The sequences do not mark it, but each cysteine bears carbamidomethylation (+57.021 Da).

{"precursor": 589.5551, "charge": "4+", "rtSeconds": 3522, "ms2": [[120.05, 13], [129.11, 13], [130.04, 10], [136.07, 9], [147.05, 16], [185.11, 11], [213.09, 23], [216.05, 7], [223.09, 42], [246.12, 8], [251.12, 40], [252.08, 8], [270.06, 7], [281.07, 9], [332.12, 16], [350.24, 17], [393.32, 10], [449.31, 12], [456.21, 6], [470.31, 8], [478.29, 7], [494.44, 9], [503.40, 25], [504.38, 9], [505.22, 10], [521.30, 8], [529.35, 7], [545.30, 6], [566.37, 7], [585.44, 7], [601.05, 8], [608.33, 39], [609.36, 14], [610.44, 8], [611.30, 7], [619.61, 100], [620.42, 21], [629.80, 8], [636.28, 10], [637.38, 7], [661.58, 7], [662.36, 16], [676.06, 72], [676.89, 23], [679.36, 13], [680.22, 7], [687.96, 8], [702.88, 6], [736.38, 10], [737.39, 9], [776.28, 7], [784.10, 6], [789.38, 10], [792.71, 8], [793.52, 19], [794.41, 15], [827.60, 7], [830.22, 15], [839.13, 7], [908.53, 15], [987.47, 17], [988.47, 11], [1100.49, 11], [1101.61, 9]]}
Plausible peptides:
- HIVVTSVDRDDLPDGGASQFVK (99%)
Elemental formula: C102H163N29O35; Calculated monoisotopic mass: 2354.1866 Da; Precursor error: +2.0 ppm; Matched intensity: 60%; Bond coverage: 15 of 21; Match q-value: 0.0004; Protein match: Lipoyl synthase (lipA, A0A7Y7QU98); Protein positions: 107-128; Stretches of unproven order: H1-I2, T5-S6, V7-D11
Annotation:
147.05: y1 +K
246.12: y2 +V
393.32: y3 +F
521.30: y4 +Q
608.33: y5 +S
679.36: y6 +A
736.38: y7 +G
793.52: y8 +G
908.53: y9 +D
251.12: b2 +HI
350.24: b3 +V
449.31: b4 +V
637.38: b6 +TS
619.61: b11²⁺
676.06: b12²⁺ +L
839.13: b16²⁺
129.11: y1-H2O
662.36: y6-NH3
987.47: y10-H2O
332.12: b3-H2O
223.09: a2
503.40: y10²⁺ or y4-H2O
120.05: imm(F)
609.36: y5 isotope
680.22: y6 isotope

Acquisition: The study covers Rhizobium sp. Leaf68 and Sphingomonas sp. Leaf257. Two leaf commensal bacteria, Sphingomonas Leaf257 and Rhizobium Leaf68, were recovered from Arabidopsis phyllosphere after mono- or co-colonization and their proteomes compared. Growth on agar served as a reference to in planta conditions. The aim was to test whether co-occurrence shifts proteome allocation. Proteins were subjected to digestion with trypsin. Mass spectrometer Orbitrap Fusion, fragmentation HCD. Low-resolution MS/MS; allow 0.5 m/z on fragment masses.